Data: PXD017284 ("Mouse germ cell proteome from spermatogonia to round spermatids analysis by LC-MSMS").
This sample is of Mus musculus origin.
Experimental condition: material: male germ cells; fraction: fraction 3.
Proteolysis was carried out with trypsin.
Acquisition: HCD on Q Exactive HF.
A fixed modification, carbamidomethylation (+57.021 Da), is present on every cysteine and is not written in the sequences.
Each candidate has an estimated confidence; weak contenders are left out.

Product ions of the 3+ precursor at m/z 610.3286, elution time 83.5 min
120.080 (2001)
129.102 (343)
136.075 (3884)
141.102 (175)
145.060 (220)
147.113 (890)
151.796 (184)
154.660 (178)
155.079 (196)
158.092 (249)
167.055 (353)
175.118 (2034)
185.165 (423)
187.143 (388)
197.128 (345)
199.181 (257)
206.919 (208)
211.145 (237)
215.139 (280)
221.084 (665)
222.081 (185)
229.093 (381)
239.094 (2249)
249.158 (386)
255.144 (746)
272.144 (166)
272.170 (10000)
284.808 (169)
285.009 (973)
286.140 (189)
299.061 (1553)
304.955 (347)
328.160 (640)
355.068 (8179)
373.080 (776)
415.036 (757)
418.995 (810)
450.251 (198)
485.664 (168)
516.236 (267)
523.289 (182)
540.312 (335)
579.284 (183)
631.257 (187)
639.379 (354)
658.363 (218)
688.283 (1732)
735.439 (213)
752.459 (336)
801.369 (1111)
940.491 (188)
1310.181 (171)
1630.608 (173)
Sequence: VLNNVVIYLLGDEDPR
Est. probability: 99%
Runners-up: none close
Modifications: none | Formula: C82H133N21O26 | Calculated monoisotopic mass: 1827.9731 Da | Mass error: -5.0 ppm | Share of listed intensity explained: 48% | Cleavages seen: 9 of 15 | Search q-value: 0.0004 | From protein: Huntingtin (Htt, P42859) | Protein's organism: Mus musculus | Precursor neutral mass: 1827.964 Da
Ions assigned:
175.118,y1
272.170,y2
516.236,y4
631.257,y5
688.283,y6
801.369,y7
540.312,b5
639.379,b6
752.459,b7
158.092,y1-NH3
255.144,y2-NH3
523.289,b5-NH3
735.439,b7-NH3
185.165,a2
229.093,int(NN)
286.140,int(LGD)
328.160,int(NNV)
136.075,imm Y